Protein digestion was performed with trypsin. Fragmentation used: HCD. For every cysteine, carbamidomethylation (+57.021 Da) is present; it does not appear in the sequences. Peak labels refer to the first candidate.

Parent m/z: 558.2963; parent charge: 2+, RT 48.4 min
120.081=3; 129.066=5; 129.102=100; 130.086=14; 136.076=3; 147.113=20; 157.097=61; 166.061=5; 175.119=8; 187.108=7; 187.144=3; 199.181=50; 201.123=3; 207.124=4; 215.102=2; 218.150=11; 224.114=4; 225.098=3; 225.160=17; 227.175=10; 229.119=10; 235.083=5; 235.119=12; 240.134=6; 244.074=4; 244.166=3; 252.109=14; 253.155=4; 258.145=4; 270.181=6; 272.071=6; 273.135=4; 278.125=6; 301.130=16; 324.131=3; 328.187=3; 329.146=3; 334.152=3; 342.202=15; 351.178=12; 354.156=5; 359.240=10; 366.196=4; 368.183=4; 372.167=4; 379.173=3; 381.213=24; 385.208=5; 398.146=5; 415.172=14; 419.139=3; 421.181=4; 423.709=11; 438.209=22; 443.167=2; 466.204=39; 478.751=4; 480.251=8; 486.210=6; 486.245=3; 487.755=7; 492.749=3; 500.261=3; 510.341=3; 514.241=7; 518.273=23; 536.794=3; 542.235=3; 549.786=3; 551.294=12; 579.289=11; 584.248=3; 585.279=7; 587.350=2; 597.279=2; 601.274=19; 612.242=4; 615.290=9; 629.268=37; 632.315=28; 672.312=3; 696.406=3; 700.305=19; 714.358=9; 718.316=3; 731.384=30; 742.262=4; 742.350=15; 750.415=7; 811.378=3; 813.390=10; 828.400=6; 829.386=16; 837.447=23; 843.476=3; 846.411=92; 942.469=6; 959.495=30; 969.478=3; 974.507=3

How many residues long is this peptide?
It contains 9 residues.

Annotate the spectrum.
[(147.113, "y1 +K"), (218.150, "y2 +A"), (381.213, "y3 +Y"), (518.273, "y4 +H"), (632.315, "y5 +N"), (731.384, "y6 +V"), (366.196, "y6++"), (846.411, "y7 +D"), (423.709, "y7++"), (959.495, "y8 +I"), (480.251, "y8++"), (157.097, "b1 +[Carbamyl]-L"), (270.181, "b2 +I"), (385.208, "b3 +D"), (969.478, "b8"), (130.086, "y1-NH3"), (201.123, "y2-NH3"), (500.261, "y4-H2O"), (615.290, "y5-NH3"), (714.358, "y6-NH3"), (828.400, "y7-H2O"), (829.386, "y7-NH3"), (942.469, "y8-NH3"), (129.102, "a1"), (549.786, "p-NH3++"), (187.108, "internal DV-CO"), (215.102, "internal DV"), (224.114, "internal NH-CO"), (229.119, "internal ID"), (252.109, "internal NH"), (273.135, "internal HY-CO"), (301.130, "internal HY"), (328.187, "internal IDV"), (329.146, "internal DVN"), (351.178, "internal VNH"), (372.167, "internal HYA"), (415.172, "internal NHY"), (466.204, "internal DVNH"), (486.210, "internal NHYA"), (514.241, "internal VNHY"), (136.076, "imm(Y)")]

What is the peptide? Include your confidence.
[Carbamyl]-LIDVNHYAK
Reliability: 99%

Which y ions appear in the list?
y1, y2, y3, y4, y5, y6, y7 and y8.